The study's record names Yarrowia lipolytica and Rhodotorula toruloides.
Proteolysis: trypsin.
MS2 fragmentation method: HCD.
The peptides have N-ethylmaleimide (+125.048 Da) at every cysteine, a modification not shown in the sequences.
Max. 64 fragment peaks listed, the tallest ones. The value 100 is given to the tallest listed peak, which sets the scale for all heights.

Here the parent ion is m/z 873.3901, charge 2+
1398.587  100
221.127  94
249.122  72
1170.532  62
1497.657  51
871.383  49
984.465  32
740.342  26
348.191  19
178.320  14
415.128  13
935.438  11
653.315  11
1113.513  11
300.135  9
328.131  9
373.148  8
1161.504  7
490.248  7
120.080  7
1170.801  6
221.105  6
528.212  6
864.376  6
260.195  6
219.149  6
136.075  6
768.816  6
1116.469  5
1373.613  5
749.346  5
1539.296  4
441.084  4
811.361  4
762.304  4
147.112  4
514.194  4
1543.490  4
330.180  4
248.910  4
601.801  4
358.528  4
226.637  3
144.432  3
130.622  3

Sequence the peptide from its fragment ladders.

Precursor neutral mass is 1744.766 Da (m/z 873.3901, charge state 2+).

y series read C-terminus first; origin at water plus a proton (19.018):
y1 147.112: +128.094 = K
y2 260.195: +113.083 = L/I
y4 490.248: +230.053 = a gap consistent with D + D
y5 653.315: +163.067 = Y
y6 740.342: +87.027 = S
y7 871.383: +131.041 = M
y8 984.465: +113.082 = L/I
y9 1113.513: +129.048 = E
y10 1170.532: +57.019 = G
y11 1398.587: +228.055 = C(+125.05)
y12 1497.657: +99.070 = V
Interval from the last y ion to the full peptide (MH+): 248.12 = a gap consistent with F + T

Beginning at a proton (1.007), read the b ions from the N-terminus:
b2 249.122: +248.115 = a gap consistent with F + T
b3 348.191: +99.069 = V
b ion 762.304: +414.113 = a gap, not read here

Partial sequence: [248.115 Da]VCGELMSY[230.053 Da]LK. L = Leu or Ile.

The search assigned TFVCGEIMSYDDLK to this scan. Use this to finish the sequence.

Gap 248.115 -> TF (248.116)
Gap 230.053 -> DD (230.054)
Total: 1744.769 Da calculated, 1744.766 Da from the precursor.

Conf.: very strong
Matched peaks:
147.11 y1
260.20 y2
490.25 y4
653.32 y5
740.34 y6
871.38 y7
984.47 y8
1113.51 y9
1170.53 y10
1398.59 y11
1497.66 y12
249.12 b2
348.19 b3
762.30 b6
330.18 b3-H2O
221.13 a2
864.38 precursor-H2O 2+
300.14 int(VC-CO)
328.13 int(VC)
415.13 int(CGE)
514.19 int(VCGE)
528.21 int(CGEI)
120.08 F immonium
136.08 Y immonium